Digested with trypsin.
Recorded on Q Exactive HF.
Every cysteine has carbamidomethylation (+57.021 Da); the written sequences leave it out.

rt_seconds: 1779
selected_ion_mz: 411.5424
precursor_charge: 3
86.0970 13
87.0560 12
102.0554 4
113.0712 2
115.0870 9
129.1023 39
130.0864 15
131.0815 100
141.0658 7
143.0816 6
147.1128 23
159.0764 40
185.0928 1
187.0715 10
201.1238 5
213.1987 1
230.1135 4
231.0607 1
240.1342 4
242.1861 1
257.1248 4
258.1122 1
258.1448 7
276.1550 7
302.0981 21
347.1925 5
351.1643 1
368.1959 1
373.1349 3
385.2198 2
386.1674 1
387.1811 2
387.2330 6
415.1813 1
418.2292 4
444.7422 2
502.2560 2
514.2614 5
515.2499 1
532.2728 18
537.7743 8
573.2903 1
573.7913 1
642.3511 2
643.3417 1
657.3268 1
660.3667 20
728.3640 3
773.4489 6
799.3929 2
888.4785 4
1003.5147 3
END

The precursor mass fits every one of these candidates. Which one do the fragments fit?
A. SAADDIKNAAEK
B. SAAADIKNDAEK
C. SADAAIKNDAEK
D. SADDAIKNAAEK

Best fit: A

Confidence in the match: almost certain
Fragment assignments: 147.1128 is y(1) | 276.1550 is y(2) | 347.1925 is y(3) | 418.2292 is y(4) | 532.2728 is y(5) | 660.3667 is y(6) | 773.4489 is y(7) | 387.2330 is y(7)(2+) | 888.4785 is y(8) | 444.7422 is y(8)(2+) | 502.2560 is y(9)(2+) | 537.7743 is y(10)(2+) | 573.2903 is y(11)(2+) | 159.0764 is b(2) | 230.1135 is b(3) | 129.1023 is y(1)-H2O | 130.0864 is y(1)-NH3 | 258.1448 is y(2)-H2O | 514.2614 is y(5)-H2O | 515.2499 is y(5)-NH3 | 642.3511 is y(6)-H2O | 643.3417 is y(6)-NH3 | 141.0658 is b(2)-H2O | 131.0815 is a(2) | 115.0870 is int(AA-CO) | 143.0816 is int(AA) | 187.0715 is int(AD) | 231.0607 is int(DD) | 242.1861 is int(IK) | 257.1248 is int(NAA) | 302.0981 is int(ADD) | 373.1349 is int(AADD) | 385.2198 is int(KNAA) | 386.1674 is int(NAAE) | 415.1813 is int(ADDI) | 86.0970 is imm L/I | 87.0560 is imm N | 102.0554 is imm E | 573.7913 is y(11)(2+)+i